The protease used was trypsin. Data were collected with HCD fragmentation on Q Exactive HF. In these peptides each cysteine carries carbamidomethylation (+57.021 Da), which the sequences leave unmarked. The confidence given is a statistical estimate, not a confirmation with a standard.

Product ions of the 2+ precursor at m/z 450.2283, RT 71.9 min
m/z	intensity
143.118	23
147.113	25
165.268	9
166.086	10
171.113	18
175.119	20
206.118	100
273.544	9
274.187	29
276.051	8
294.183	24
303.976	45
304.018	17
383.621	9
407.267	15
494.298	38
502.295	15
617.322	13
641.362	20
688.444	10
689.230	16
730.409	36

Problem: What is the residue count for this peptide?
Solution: The peptide has 7 residues.

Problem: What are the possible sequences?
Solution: EEFSLFK (99%)

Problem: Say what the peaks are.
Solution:
mz,ion
147.113,y1
294.183,y2
407.267,y3
494.298,y4
641.362,y5

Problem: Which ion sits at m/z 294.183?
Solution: The annotation at m/z 294.183 is y2, which stands for the last 2 residues (FK), charge 1+.